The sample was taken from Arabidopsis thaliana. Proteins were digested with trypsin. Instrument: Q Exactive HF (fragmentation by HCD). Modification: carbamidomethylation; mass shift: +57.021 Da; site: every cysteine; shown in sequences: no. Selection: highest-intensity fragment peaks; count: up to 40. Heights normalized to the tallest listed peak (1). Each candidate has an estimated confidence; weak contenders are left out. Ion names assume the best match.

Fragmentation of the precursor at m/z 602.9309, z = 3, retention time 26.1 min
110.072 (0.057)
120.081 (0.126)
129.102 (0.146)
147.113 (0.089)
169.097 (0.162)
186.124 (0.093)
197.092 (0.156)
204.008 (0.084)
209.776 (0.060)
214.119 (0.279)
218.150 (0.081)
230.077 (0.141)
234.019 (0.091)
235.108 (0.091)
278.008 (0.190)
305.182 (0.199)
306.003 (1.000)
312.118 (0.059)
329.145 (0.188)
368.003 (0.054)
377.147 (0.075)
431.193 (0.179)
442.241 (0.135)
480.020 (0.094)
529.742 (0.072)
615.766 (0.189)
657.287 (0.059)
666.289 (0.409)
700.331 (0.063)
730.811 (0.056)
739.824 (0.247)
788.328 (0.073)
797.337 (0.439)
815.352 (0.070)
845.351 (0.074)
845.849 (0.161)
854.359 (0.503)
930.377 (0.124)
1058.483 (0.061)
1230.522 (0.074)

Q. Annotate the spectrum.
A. 147.113 -> y1; 218.150 -> y2; 305.182 -> y3; 442.241 -> y4; 700.331 -> y6; 815.352 -> y7; 930.377 -> y8; 1058.483 -> y9; 529.742 -> y9^2; 1230.522 -> y11; 615.766 -> y11^2; 666.289 -> y12^2; 739.824 -> y13^2; 797.337 -> y14^2; 854.359 -> y15^2; 214.119 -> b2; 329.145 -> b3; 129.102 -> y1-H2O; 657.287 -> y12-H2O^2; 730.811 -> y13-H2O^2; 788.328 -> y14-H2O^2; 845.351 -> y15-H2O^2; 845.849 -> y15-NH3^2; 197.092 -> b2-NH3; 312.118 -> b3-NH3; 186.124 -> a2; 230.077 -> int ND; 377.147 -> int NDF; 110.072 -> Imm-H; 120.081 -> Imm-F

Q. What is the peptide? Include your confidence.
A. VNDFTGDKDDEEHSAK
Confidence: almost certain
Other possibilities: none in contention